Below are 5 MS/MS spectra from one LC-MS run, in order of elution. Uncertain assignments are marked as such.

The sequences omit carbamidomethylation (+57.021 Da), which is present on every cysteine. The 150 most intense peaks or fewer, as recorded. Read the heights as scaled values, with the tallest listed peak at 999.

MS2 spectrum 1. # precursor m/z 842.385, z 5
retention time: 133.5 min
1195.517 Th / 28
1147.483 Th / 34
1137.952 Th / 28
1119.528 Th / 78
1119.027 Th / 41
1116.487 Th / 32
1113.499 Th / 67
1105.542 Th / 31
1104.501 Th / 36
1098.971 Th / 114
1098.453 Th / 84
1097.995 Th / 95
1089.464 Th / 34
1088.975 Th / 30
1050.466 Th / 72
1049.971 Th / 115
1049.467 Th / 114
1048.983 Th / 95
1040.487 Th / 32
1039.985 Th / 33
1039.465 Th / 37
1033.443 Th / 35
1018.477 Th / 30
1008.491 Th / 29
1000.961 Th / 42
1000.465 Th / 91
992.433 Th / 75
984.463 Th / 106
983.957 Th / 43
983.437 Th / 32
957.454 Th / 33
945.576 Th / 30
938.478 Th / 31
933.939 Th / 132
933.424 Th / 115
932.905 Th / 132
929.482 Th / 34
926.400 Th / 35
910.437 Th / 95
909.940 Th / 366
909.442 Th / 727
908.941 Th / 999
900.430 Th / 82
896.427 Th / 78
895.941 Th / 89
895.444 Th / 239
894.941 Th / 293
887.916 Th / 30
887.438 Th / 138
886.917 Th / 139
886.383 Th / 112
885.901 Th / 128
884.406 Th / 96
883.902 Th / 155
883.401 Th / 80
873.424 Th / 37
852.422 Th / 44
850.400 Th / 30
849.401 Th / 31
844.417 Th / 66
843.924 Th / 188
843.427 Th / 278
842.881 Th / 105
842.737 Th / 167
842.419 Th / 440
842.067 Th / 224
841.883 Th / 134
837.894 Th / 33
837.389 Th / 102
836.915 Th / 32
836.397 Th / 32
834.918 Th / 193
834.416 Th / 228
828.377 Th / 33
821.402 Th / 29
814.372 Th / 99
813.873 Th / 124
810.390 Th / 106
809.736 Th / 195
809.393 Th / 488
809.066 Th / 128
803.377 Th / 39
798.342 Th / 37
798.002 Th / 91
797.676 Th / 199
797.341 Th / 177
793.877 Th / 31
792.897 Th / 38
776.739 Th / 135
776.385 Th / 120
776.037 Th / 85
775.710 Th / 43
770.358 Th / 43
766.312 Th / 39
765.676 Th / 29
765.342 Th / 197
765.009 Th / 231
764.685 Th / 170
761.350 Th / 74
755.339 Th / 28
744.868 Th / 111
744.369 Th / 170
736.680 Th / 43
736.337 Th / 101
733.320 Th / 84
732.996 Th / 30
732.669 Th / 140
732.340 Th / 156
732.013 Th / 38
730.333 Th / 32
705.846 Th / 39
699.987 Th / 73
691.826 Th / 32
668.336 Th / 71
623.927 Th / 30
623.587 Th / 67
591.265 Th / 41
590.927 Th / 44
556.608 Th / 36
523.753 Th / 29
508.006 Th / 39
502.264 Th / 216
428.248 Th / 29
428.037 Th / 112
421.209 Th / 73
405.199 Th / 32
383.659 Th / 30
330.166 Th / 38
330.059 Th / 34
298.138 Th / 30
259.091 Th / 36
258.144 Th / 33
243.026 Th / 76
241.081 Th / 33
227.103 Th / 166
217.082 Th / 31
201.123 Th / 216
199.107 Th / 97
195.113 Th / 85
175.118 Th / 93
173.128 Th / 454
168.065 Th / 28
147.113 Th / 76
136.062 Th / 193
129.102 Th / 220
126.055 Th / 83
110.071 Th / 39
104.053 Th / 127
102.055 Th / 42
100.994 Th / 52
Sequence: SPRPQQDPARPQEPTMPPPETPSEGRQPS(+79.97)PSPS(+79.97)PTER selected as M+2
Certainty: 0.70
Alternatives: SPRPQQDPARPQEPTMPPPETPS(+79.97)EGRQPSPSPS(+79.97)PTER selected as M+2 - 0.10; SPRPQQDPARPQEPTMPPPET(+79.97)PSEGRQPSPSPS(+79.97)PTER selected as M+2 - 0.05
Same sequence; the site is what is uncertain.
Peak identities (first sequence): 175.118 [y1] | 502.264 [y4] | 766.312 [y6] | 383.659 [y6²⁺] | 623.587 [y16³⁺] | 1098.453 [y19²⁺] | 1195.517 [y21²⁺] | 797.341 [y21³⁺] | 809.393 [b7] | 405.199 [b7²⁺] | 744.369 [b13²⁺] | 792.897 [b14²⁺] | 908.941 [b16²⁺] | 957.454 [b17²⁺] | 1119.027 [b20²⁺] | 668.336 [y6-H3PO4] | 852.422 [y8-H3PO4] | 1116.487 [y10-H3PO4] | 885.901 [y16-H3PO4²⁺] | 1049.467 [y19-H3PO4²⁺] | 1097.995 [y20-H3PO4²⁺] | 834.416 [b15-H2O²⁺] | 900.430 [b16-NH3²⁺] | 421.209 [int PPPE] | 102.055 [immonium E] | 104.053 [immonium M] | 623.927 [y16³⁺ iso1] | 744.868 [b13²⁺ iso1] | 797.676 [y21³⁺ iso1] | 810.390 [b7 iso1] | 834.918 [b15-H2O²⁺ iso1] | 909.442 [b16²⁺ iso1] | 909.940 [b16²⁺ iso2] | 910.437 [b16²⁺ iso3] | 1049.971 [y19-H3PO4²⁺ iso1] | 1050.466 [y19-H3PO4²⁺ iso2] | 1119.528 [b20²⁺ iso1]

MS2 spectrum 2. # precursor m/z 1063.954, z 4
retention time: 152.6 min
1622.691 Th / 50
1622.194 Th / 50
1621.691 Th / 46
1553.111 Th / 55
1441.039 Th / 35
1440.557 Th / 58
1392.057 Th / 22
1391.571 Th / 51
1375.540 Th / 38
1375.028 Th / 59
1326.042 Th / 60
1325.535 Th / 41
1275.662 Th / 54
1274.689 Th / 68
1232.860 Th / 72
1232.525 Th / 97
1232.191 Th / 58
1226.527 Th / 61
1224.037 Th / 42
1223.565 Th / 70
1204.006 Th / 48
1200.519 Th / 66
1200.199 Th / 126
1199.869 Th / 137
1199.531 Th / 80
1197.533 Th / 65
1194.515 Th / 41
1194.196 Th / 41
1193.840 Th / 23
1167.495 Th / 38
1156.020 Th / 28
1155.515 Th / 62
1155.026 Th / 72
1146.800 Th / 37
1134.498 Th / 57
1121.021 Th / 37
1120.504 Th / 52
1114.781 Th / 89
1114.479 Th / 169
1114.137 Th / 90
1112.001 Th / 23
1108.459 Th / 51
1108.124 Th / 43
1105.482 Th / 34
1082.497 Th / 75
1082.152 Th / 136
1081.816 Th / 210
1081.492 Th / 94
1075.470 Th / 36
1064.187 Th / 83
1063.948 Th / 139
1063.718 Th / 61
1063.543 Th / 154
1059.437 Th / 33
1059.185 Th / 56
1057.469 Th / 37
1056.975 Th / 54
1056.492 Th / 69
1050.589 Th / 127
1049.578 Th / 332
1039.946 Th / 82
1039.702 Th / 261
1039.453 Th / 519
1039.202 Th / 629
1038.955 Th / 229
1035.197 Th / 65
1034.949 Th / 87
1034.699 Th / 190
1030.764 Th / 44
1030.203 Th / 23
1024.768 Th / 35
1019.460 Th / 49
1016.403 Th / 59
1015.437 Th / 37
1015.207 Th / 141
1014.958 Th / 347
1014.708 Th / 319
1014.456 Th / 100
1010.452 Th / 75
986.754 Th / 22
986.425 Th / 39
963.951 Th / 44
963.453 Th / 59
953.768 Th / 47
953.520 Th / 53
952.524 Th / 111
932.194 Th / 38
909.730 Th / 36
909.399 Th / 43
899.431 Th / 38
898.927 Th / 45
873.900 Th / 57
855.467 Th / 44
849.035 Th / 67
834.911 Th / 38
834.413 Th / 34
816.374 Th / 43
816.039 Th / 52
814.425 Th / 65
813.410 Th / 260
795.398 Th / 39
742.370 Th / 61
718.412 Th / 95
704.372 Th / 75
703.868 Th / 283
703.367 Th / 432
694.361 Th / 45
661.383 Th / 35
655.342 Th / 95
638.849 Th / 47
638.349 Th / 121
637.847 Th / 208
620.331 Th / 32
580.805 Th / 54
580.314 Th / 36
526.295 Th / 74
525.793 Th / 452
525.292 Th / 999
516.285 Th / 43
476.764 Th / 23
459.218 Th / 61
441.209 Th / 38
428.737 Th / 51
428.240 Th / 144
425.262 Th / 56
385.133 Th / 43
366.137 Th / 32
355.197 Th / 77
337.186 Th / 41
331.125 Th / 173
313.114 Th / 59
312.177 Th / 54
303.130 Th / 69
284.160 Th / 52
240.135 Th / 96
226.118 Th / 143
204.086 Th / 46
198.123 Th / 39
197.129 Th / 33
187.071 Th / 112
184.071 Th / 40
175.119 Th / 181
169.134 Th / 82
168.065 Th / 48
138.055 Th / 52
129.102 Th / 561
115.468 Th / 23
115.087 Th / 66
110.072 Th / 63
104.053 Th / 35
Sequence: GSGEKPVSAPGDDTES(+79.97)LHS(+79.97)QGEEEFDMPQPPHGHVLHR selected as M+2
Certainty: 0.60
Alternatives: GSGEKPVSAPGDDT(+79.97)ESLHS(+79.97)QGEEEFDMPQPPHGHVLHR selected as M+2 - 0.40
Same sequence; the site is what is uncertain.
Peak identities (first sequence): 175.119 [y1] | 312.177 [y2] | 425.262 [y3] | 661.383 [y5] | 718.412 [y6] | 855.467 [y7] | 428.240 [y7²⁺] | 952.524 [y8] | 476.764 [y8²⁺] | 1049.578 [y9] | 525.292 [y9²⁺] | 1274.689 [y11] | 637.847 [y11²⁺] | 703.367 [y12²⁺] | 834.413 [y14²⁺] | 898.927 [y15²⁺] | 963.453 [y16²⁺] | 1056.492 [y18²⁺] | 1120.504 [y19²⁺] | 1204.006 [y20²⁺] | 1146.800 [y29³⁺] | 331.125 [b4] | 459.218 [b5] | 655.342 [b7] | 742.370 [b8] | 813.410 [b9] | 1197.533 [b13] | 580.805 [y10-NH3²⁺] | 1019.460 [y17-NH3²⁺] | 1112.001 [y19-NH3²⁺] | 1155.026 [y20-H3PO4²⁺] | 1223.565 [y21-H3PO4²⁺] | 184.071 [b3-H2O] | 313.114 [b4-H2O] | 441.209 [b5-H2O] | 795.398 [b9-H2O] | 873.900 [b18-H3PO4²⁺] | 303.130 [a4] | 1038.955 [parent-H3PO4⁴⁺] | 1059.185 [parent-NH3⁴⁺] | 169.134 [int PV-CO] | 187.071 [int GE] | 197.129 [int PV] | 198.123 [int PQ-CO] | 226.118 [int PQ] | 284.160 [int PVS] | 337.186 [int EKP-H2O] | 355.197 [int EKP] | 385.133 [int PGDD] | 104.053 [immonium M] | 110.072 [immonium H] | 428.737 [y7²⁺ iso1] | 525.793 [y9²⁺ iso1] | 526.295 [y9²⁺ iso2] | 638.349 [y11²⁺ iso1] | 638.849 [y11²⁺ iso2] | 703.868 [y12²⁺ iso1] | 704.372 [y12²⁺ iso2] | 834.911 [y14²⁺ iso1] | 899.431 [y15²⁺ iso1] | 953.520 [y8 iso1] | 963.951 [y16²⁺ iso1] | 1039.202 [parent-H3PO4⁴⁺ iso1] | 1039.453 [parent-H3PO4⁴⁺ iso2] | 1039.702 [parent-H3PO4⁴⁺ iso3] | 1050.589 [y9 iso1] | 1059.437 [parent-NH3⁴⁺ iso1]

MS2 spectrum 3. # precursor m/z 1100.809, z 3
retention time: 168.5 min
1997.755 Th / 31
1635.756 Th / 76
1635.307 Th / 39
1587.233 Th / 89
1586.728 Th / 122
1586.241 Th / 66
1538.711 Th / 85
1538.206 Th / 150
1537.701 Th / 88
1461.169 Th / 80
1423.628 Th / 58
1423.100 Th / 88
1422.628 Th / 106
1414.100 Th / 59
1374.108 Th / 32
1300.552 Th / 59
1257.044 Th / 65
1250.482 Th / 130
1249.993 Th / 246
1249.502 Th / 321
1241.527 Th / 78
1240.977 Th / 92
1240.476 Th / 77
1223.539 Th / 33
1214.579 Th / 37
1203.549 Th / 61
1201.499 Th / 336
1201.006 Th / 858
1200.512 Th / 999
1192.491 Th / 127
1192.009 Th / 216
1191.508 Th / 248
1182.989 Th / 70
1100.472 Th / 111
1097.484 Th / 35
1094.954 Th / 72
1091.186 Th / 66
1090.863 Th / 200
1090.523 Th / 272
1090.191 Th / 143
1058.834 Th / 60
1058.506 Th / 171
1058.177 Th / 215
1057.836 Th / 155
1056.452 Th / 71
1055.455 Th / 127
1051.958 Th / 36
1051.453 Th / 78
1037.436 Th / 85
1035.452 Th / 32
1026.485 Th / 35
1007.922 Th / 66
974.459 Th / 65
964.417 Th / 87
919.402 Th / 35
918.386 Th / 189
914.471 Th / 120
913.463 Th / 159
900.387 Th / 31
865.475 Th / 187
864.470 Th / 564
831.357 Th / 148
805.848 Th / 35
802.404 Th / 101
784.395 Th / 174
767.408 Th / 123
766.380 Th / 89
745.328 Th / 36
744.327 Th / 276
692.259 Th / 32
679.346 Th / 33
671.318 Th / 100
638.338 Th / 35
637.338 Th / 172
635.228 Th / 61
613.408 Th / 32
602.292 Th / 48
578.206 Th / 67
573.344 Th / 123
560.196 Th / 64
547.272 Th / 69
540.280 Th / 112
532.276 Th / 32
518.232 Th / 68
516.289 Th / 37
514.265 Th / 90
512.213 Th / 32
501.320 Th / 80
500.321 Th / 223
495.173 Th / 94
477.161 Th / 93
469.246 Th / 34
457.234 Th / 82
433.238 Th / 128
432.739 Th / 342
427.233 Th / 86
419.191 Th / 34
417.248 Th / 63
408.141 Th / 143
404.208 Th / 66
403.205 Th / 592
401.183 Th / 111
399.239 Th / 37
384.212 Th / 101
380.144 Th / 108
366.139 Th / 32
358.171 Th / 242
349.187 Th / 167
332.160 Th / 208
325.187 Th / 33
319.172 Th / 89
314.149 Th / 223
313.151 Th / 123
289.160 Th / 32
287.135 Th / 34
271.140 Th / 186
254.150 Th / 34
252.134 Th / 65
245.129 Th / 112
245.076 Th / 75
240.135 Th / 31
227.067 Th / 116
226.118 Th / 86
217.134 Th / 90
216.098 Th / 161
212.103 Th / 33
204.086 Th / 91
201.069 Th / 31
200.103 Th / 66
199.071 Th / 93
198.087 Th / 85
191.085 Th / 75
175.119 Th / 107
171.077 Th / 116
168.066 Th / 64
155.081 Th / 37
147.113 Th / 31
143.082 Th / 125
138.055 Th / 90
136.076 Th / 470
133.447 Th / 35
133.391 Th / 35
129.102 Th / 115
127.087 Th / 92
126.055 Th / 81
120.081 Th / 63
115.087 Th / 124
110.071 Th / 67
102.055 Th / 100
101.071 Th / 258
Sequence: AAQSPFSIPNSSSGPYGSQDS(+79.97)VHSSPEDGGGGR selected as M+1
Certainty: 0.60
Alternatives: AAQSPFSIPNSSSGPYGS(+79.97)QDSVHSSPEDGGGGR selected as M+1 - 0.35
Same sequence; the site is what is uncertain.
Peak identities (first sequence): 175.119 [y1] | 289.160 [y3] | 403.205 [y5] | 518.232 [y6] | 744.327 [y8] | 831.357 [y9] | 918.386 [y10] | 1055.455 [y11] | 1249.502 [y25²⁺] | 1423.100 [y28²⁺] | 143.082 [b2] | 271.140 [b3] | 358.171 [b4] | 602.292 [b6] | 802.404 [b8] | 1191.508 [b23²⁺] | 900.387 [y10-H2O] | 1037.436 [y11-H2O] | 1223.539 [y13-H3PO4] | 805.848 [y17-H3PO4²⁺] | 964.417 [y20-H3PO4²⁺] | 1007.922 [y21-H3PO4²⁺] | 1051.453 [y22-H3PO4²⁺] | 1094.954 [y23-H3PO4²⁺] | 1200.512 [y25-H3PO4²⁺] | 1240.476 [y25-H2O²⁺] | 1257.044 [y26-H3PO4²⁺] | 1300.552 [y27-H3PO4²⁺] | 1374.108 [y28-H3PO4²⁺] | 1414.100 [y28-H2O²⁺] | 1422.628 [y29-H3PO4²⁺] | 671.318 [b7-H2O] | 784.395 [b8-H2O] | 1182.989 [b23-NH3²⁺] | 115.087 [a2] | 1100.472 [parent³⁺] | 127.087 [int GP-CO] | 155.081 [int GP] | 198.087 [int QS-H2O] | 200.103 [int AQ] | 212.103 [int PN] | 216.098 [int QS] | 217.134 [int PF-CO] | 227.067 [int ED-H2O] | 245.076 [int ED] | 245.129 [int PF] | 287.135 [int AQS] | 313.151 [int QSP] | 314.149 [int SPF-H2O] | 325.187 [int IPN] | 332.160 [int SPF] | 419.191 [int SPFS] | 101.071 [immonium Q] | 102.055 [immonium E] | 110.071 [immonium H] | 120.081 [immonium F] | 136.076 [immonium Y] | 404.208 [y5 iso1] | 745.328 [y8 iso1] | 1051.958 [y22-H3PO4²⁺ iso1] | 1056.452 [y11 iso1] | 1192.009 [b23²⁺ iso1] | 1201.006 [y25-H3PO4²⁺ iso1] | 1201.499 [y25-H3PO4²⁺ iso2] | 1240.977 [y25-H2O²⁺ iso1] | 1249.993 [y25²⁺ iso1]

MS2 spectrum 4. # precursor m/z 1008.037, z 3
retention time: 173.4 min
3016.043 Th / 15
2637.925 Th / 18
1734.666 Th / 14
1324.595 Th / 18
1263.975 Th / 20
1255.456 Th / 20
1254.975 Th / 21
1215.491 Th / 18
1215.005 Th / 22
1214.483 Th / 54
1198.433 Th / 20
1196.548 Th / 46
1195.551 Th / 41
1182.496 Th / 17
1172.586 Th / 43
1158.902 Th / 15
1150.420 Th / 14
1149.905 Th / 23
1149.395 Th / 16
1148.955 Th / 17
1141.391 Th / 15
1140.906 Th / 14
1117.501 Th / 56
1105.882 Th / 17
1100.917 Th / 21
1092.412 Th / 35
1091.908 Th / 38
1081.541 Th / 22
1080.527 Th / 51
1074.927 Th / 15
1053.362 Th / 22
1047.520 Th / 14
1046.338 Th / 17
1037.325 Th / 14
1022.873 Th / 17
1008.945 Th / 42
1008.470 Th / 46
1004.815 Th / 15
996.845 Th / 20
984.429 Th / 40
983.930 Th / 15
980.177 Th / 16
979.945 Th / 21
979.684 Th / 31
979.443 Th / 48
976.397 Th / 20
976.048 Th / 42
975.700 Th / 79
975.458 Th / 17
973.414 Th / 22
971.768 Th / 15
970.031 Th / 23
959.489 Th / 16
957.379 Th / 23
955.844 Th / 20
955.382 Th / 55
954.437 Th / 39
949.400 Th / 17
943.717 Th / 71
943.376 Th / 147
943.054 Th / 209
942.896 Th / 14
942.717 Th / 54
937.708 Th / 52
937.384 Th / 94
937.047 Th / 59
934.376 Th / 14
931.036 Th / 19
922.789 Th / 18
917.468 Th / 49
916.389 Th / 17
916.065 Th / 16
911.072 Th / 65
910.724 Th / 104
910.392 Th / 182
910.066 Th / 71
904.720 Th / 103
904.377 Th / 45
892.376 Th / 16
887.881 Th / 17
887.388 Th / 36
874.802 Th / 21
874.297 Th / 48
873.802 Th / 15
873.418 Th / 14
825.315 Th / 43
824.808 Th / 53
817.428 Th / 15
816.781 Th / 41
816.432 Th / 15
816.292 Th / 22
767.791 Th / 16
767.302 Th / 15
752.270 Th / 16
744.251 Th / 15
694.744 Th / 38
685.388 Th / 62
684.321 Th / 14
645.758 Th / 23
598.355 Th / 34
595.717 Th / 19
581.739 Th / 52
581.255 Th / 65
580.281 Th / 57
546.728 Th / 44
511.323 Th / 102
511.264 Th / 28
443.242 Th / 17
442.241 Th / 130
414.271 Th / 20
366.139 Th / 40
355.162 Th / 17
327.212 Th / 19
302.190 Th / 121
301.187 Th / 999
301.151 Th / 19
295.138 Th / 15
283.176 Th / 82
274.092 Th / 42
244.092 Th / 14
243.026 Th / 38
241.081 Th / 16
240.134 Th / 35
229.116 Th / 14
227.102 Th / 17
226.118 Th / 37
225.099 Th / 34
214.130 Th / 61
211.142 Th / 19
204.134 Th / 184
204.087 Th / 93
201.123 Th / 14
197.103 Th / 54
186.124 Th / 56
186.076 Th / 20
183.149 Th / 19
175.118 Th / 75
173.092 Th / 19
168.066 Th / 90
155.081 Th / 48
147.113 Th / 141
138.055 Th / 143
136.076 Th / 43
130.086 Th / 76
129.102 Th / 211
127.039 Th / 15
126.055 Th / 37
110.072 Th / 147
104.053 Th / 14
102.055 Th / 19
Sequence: GRLDS(+79.97)S(+79.97)EMDHS(+79.97)ENEDYTMSSPLPGK
Certainty: 0.90
Modified residues: phosphorylation on S5, phosphorylation on S6 and phosphorylation on S11
Peak identities: 147.113 [y1] | 204.134 [y2] | 301.187 [y3] | 414.271 [y4] | 511.323 [y5] | 598.355 [y6] | 685.388 [y7] | 816.432 [y8] | 917.468 [y9] | 1324.595 [y12] | 214.130 [b2] | 327.212 [b3] | 442.241 [b4] | 129.102 [y1-H2O] | 130.086 [y1-NH3] | 186.124 [y2-H2O] | 283.176 [y3-H2O] | 887.388 [y16-H3PO4²⁺] | 1198.433 [y20-H2O²⁺] | 197.103 [b2-NH3] | 511.264 [b5-H3PO4] | 1053.362 [b9-H3PO4] | 595.717 [b10-H3PO4²⁺] | 922.789 [b15-H3PO4²⁺] | 155.081 [int PG] | 183.149 [int PL-CO] | 201.123 [int LD-CO] | 211.142 [int PL] | 229.116 [int LD] | 244.092 [int EN] | 102.055 [immonium E] | 104.053 [immonium M] | 110.072 [immonium H] | 136.076 [immonium Y] | 302.190 [y3 iso1] | 443.242 [b4 iso1] | 817.428 [y8 iso1]

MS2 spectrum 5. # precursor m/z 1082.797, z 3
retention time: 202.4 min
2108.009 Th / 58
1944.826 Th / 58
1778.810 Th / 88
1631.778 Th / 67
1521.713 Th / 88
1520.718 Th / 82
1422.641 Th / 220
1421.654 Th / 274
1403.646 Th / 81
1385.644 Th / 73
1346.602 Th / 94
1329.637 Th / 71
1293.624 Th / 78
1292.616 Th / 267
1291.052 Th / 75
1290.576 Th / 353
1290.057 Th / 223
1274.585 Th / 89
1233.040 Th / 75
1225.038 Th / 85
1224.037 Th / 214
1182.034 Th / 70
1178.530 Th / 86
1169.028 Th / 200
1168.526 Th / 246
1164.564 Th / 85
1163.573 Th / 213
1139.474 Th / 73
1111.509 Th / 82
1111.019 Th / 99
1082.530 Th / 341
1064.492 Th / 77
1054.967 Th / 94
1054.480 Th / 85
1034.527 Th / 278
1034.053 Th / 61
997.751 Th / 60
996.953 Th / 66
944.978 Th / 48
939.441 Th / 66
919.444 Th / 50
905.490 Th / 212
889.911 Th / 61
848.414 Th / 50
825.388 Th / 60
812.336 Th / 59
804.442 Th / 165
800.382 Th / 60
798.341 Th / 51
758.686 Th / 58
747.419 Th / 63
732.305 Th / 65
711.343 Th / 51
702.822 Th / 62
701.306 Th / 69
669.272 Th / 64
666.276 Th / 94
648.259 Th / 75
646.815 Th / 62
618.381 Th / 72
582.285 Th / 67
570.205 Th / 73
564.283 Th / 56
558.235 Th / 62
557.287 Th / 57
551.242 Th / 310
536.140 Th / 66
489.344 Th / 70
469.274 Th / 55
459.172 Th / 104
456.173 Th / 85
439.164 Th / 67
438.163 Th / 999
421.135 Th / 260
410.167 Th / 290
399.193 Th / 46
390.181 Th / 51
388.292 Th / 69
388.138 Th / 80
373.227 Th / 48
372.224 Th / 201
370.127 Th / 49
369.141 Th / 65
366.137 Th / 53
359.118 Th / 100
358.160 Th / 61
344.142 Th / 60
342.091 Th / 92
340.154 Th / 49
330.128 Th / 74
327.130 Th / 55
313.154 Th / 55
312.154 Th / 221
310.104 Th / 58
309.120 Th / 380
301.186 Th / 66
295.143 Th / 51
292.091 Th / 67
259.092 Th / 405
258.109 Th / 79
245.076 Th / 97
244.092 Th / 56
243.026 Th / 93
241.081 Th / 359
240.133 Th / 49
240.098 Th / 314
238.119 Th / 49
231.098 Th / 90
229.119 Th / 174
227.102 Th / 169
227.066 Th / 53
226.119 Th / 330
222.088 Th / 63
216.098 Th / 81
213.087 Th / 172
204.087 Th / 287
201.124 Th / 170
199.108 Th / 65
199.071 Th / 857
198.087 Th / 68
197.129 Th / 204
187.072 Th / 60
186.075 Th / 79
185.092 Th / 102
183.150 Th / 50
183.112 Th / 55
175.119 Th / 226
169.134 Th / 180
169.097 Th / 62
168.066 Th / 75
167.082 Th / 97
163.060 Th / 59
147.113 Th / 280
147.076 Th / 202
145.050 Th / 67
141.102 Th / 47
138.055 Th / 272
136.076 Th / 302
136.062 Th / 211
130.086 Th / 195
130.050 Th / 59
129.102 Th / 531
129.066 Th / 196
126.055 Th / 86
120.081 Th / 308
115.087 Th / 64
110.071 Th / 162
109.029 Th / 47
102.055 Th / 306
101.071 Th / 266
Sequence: EQS(+79.97)ELDQDLDDVEEVEEEETGEETKLK selected as M+1
Certainty: 0.98
Modified residues: phosphorylation on S3
Peak identities: 147.113 [y1] | 388.292 [y3] | 489.344 [y4] | 618.381 [y5] | 747.419 [y6] | 804.442 [y7] | 905.490 [y8] | 1034.527 [y9] | 1163.573 [y10] | 582.285 [y10²⁺] | 1292.616 [y11] | 646.815 [y11²⁺] | 1421.654 [y12] | 711.343 [y12²⁺] | 1520.718 [y13] | 825.388 [y14²⁺] | 1778.810 [y15] | 889.911 [y15²⁺] | 939.441 [y16²⁺] | 996.953 [y17²⁺] | 1054.480 [y18²⁺] | 1111.019 [y19²⁺] | 1168.526 [y20²⁺] | 1290.057 [y22²⁺] | 1346.602 [y23²⁺] | 258.109 [b2] | 129.102 [y1-H2O] | 130.086 [y1-NH3] | 301.186 [y5-NH3²⁺] | 1274.585 [y11-H2O] | 1403.646 [y12-H2O] | 702.822 [y12-NH3²⁺] | 1631.778 [y14-H2O] | 1224.037 [y21-NH3²⁺] | 240.098 [b2-H2O] | 241.081 [b2-NH3] | 327.130 [b3-H3PO4] | 456.173 [b4-H3PO4] | 536.140 [b4-H2O] | 812.336 [b7-H3PO4] | 102.055 [a1] | 330.128 [int DDV] | 344.142 [int DLD] | 358.160 [int ELD] | 359.118 [int DQD] | 459.172 [int DLDD] | 101.071 [immonium Q] | 1169.028 [y20²⁺ iso1] | 1293.624 [y11 iso1] | 1521.713 [y13 iso1]

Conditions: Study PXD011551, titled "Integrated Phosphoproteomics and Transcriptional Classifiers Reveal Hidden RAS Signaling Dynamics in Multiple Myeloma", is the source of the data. The sample is from Homo sapiens. The sample: health: multiple myeloma; strain: AMO-1; extract: phosphopeptide enrichment (Fe3+-IMAC). enzyme=trypsin. The spectra come from Q Exactive Plus, and fragmentation was by HCD.